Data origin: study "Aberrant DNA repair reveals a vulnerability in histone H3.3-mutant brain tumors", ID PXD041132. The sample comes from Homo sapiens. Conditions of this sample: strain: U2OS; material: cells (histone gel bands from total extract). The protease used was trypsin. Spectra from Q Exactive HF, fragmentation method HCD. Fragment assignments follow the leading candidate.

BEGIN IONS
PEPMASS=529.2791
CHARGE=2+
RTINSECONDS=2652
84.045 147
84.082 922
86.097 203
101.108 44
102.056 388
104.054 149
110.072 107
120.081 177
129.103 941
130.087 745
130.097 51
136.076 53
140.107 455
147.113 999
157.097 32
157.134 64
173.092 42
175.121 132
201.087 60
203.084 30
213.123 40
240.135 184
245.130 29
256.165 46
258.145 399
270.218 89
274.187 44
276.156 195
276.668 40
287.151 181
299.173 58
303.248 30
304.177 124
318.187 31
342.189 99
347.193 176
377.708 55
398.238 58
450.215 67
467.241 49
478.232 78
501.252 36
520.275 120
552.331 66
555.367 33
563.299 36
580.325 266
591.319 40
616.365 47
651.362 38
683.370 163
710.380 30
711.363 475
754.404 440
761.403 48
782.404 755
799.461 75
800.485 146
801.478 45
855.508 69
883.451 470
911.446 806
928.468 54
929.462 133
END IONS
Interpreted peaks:
84.05: immonium E-H2O
84.08: immonium K-NH3
86.10: immonium L/I
101.11: immonium K
102.06: immonium E
104.05: immonium M
120.08: immonium F
129.10: y1-H2O
130.09: y1-NH3
136.08: immonium Y
147.11: y1
173.09: internal-AE-CO
201.09: internal-AE
203.08: internal-MA
245.13: internal-LM
258.15: y2-H2O
276.16: y2
287.15: b2-NH3
304.18: b2
347.19: y3
450.22: b3-NH3
467.24: b3
478.23: y4
520.28: parent-H2O 2+
552.33: a4
563.30: b4-NH3
580.33: b4
591.32: y5
683.37: a5
711.36: b5
754.40: a6
782.40: b6
883.45: a7
911.45: b7
Candidate peptides:
- FRYLMAEK, 99%
Mods: none
Molecular formula: C49H76N12O12S
Calculated monoisotopic mass: 1056.5426 Da
Error: +1.0 ppm
Explained intensity: 81%
Cleavages seen: 6 of 7
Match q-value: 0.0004
Protein: L-lactate dehydrogenase B chain (LDHB, P07195)
Protein's organism: Homo sapiens
Residues whose order the peaks leave open: F1-R2